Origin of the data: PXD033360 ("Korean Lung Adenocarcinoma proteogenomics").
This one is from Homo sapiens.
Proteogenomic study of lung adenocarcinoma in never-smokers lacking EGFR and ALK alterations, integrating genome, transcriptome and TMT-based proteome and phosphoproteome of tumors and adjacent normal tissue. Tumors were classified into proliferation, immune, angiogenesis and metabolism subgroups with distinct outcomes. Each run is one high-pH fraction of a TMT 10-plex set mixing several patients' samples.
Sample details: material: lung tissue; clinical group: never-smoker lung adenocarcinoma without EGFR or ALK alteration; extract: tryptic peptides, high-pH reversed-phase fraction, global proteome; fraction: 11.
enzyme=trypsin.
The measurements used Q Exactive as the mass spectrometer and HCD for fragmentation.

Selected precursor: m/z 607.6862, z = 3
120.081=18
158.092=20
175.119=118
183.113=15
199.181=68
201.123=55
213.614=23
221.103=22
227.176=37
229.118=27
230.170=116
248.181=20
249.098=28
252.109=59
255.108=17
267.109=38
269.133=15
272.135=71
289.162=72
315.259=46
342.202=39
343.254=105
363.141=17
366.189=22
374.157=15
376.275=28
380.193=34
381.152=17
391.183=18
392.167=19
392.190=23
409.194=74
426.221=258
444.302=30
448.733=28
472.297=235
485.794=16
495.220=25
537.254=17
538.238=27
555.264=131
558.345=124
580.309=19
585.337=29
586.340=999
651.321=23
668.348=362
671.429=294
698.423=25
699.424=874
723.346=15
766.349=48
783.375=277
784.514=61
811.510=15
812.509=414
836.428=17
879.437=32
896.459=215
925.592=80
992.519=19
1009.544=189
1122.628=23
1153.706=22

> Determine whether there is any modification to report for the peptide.
Modified: yes (a TMT 6/10/11-plex tag on the N-terminus and deamidation on Q10).

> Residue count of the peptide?
Length: 13 residues.

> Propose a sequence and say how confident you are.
{"(tmt)-LENLLLLDLQ(deam)HNR": "99%"}

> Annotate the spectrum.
{"y1": 175.119, "y2": 289.162, "y3": 426.221, "y3^2+": 213.614, "y4": 555.264, "y5": 668.348, "y6": 783.375, "y6^2+": 392.190, "y7": 896.459, "y7^2+": 448.733, "y8": 1009.544, "y9": 1122.628, "b1": 343.254, "b2": 472.297, "b3": 586.340, "b4": 699.424, "b5": 812.509, "b6": 925.592, "b8": 1153.706, "y1-17": 158.092, "y2-17": 272.135, "y3-17": 409.194, "y4-18": 537.254, "y4-17": 538.238, "y5-17": 651.321, "y6-17": 766.349, "y7-17": 879.437, "y8-17": 992.519, "a1": 315.259, "a2": 444.302, "a3": 558.345, "a4": 671.429, "a5": 784.514, "int LL-28": 199.181, "int LD-28": 201.123, "int LL": 227.176, "int LD": 229.118, "int HN": 252.109, "int Q(deam)H": 267.109, "int LLD": 342.202, "int LQ(deam)H": 380.193, "int Q(deam)HN": 381.152, "int DLQ(deam)H": 495.220, "intact tag": 230.170}

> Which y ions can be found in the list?
y1, y2, y3, y4, y5, y6, y7, y8 and y9.